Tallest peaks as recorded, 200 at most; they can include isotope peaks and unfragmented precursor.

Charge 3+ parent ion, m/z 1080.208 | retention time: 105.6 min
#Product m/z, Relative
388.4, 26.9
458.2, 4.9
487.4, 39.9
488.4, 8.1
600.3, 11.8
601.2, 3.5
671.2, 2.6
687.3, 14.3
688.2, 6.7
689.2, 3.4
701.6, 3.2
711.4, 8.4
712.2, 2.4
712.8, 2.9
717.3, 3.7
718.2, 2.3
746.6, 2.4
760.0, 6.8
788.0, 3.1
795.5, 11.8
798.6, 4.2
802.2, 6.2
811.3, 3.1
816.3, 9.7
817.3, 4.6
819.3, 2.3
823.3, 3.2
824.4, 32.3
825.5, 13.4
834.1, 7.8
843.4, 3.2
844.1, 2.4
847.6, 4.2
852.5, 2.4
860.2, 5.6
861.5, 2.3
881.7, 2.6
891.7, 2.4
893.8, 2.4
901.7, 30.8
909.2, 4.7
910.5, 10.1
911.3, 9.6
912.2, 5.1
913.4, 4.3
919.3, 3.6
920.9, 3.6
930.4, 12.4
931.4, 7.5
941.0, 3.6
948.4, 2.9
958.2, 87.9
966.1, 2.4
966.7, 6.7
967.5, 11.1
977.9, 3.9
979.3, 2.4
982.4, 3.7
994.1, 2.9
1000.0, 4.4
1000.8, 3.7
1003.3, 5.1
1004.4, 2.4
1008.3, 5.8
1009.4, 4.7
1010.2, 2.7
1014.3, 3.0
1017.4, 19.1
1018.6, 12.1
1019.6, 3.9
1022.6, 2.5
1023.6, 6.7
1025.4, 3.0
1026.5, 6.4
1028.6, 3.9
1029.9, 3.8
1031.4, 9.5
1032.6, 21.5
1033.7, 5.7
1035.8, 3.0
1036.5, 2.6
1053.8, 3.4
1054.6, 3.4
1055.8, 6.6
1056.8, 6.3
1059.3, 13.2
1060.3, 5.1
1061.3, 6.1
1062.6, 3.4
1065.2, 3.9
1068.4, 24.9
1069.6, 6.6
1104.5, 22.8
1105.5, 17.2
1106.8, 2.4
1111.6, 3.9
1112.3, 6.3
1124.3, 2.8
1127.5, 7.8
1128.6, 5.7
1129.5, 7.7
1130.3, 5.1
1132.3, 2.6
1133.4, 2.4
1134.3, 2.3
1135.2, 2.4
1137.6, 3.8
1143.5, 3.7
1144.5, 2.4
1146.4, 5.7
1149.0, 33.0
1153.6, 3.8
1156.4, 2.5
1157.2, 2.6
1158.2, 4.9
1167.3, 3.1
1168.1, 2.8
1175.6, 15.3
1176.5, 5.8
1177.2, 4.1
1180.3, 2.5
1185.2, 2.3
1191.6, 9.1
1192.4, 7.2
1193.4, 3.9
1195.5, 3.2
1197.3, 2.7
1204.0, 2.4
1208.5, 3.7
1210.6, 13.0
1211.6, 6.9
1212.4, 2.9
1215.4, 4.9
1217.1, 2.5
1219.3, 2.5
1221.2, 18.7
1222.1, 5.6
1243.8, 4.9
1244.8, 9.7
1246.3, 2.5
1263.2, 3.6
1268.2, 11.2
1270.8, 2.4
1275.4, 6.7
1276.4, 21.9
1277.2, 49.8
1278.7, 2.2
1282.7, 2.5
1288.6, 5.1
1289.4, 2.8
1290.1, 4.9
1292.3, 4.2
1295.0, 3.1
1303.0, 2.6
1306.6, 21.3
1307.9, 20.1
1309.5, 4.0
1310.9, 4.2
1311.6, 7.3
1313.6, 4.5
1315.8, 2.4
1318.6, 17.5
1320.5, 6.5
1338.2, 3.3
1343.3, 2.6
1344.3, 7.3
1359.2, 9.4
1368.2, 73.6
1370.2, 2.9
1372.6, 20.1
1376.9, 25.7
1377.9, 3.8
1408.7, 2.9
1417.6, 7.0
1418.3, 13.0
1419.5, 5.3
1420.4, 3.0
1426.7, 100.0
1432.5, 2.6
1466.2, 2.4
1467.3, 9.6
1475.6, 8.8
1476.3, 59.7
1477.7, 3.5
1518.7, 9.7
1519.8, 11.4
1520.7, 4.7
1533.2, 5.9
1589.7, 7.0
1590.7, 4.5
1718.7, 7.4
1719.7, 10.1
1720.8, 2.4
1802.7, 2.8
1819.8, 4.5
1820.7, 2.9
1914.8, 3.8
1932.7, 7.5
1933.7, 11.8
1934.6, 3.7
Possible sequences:
1. [+229.1629]-IDGPVISEST[+79.9663]PIAETIMASSNESLVVNR | 80%
2. [+229.1629]-IDGPVISES[+79.9663]TPIAETIMASSNESLVVNR | 10%
Too few site-determining ions to place the modification firmly.
Taxon: Homo sapiens | Neutral mass: 3237.602 Da
Fragment matches (first sequence): {"958.2": "b16-H2O 2+", "487.4": "y4", "824.4": "b6", "901.7": "b15-H2O 2+", "1376.9": "b24 2+ or b25-H3PO4 2+", "1068.4": "b18 2+", "1104.5": "y10", "1276.4": "b22 2+", "1032.6": "b17 2+", "1306.6": "y12", "1017.4": "y9", "1105.5": "y10 isotope", "1175.6": "y11", "687.3": "y6", "1210.6": "b10-H3PO4", "930.4": "y8", "600.3": "y5", "795.5": "b13 2+", "1519.8": "b12 isotope", "967.5": "b16 2+", "910.5": "b15 2+", "816.3": "y7", "1518.7": "b12", "1475.6": "b26 2+", "711.4": "b5", "488.4": "y4 isotope", "1127.5": "b9", "931.4": "y8 isotope", "1718.7": "b14", "1589.7": "b13", "1211.6": "b10-H3PO4 isotope", "688.2": "y6 isotope", "1176.5": "y11 isotope", "1128.6": "b9 isotope", "1288.6": "y12-H2O", "458.2": "b2", "817.3": "y7 isotope", "1819.8": "b15", "1590.7": "b13 isotope", "601.2": "y5 isotope", "1820.7": "b15 isotope", "1289.4": "y12-H2O isotope"}

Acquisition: Organism: Homo sapiens. Sample conditions: strain: HEK293T; material: cells; extract: phosphopeptide enrichment (Fe-NTA); fraction: 6. The enzyme used for digestion was trypsin. Acquired on Orbitrap Fusion Lumos with CID. Low-resolution MS/MS; allow 0.5 m/z on fragment masses.